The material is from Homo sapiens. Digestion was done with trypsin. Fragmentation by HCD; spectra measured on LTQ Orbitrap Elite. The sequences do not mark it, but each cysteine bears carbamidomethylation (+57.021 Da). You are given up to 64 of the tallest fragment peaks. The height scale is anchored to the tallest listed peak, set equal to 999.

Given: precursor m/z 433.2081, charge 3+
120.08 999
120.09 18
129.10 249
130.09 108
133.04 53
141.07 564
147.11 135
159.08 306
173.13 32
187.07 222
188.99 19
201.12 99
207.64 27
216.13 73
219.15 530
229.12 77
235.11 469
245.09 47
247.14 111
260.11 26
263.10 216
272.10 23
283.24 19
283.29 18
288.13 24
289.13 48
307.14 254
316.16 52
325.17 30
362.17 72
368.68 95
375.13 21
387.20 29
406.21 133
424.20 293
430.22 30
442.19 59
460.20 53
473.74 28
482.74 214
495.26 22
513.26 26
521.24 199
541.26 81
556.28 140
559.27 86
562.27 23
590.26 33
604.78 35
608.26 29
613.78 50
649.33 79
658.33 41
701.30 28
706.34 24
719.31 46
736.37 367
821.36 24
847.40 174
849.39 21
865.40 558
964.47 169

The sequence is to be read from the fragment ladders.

The neutral mass is 1296.602 Da for the 3+ precursor at m/z 433.2081.

Reading the y ions from the C-terminus, with water plus a proton (19.018) as the start:
y1 147.11: +128.09 = K
y2 307.14: +160.03 = C(+57.02)
y3 406.21: +99.07 = V
y4 521.24: +115.03 = D
y5 649.33: +128.09 = K
y6 736.37: +87.04 = S
y7 865.40: +129.03 = E
y8 964.47: +99.07 = V
Spacing between the final y ion and MH+: 333.14 = a gap that may be F + W (this step gives no order)

Combined: [333.14 Da]VESKDVCK. These steps give only the mass of each gap.

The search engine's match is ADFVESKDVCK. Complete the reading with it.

333.14: ADF, 333.132 by calculation
Whole peptide: calculated 1296.602 Da, measured 1296.602.

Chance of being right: 0.99
Fragment matches: y1 at 147.11; y2 at 307.14; y3 at 406.21; y4 at 521.24; y5 at 649.33; y5^2 at 325.17; y6 at 736.37; y6^2 at 368.68; y7 at 865.40; y8 at 964.47; y8^2 at 482.74; y9^2 at 556.28; y10^2 at 613.78; b2 at 187.07; y1-H2O at 129.10; y1-NH3 at 130.09; y2-H2O at 289.13; y5-H2O^2 at 316.16; y7-H2O at 847.40; y7-H2O^2 at 424.20; y8-H2O^2 at 473.74; y10-H2O^2 at 604.78; a2 at 159.08; int(VE-CO) at 201.12; int(SK) at 216.13; int(FV-CO) at 219.15; int(VE) at 229.12; int(DF-CO) at 235.11; int(FV) at 247.14; int(VC) at 260.11; int(DF) at 263.10; int(DFV) at 362.17; int(ESKD) at 460.20; imm F at 120.08; imm C(cam) at 133.04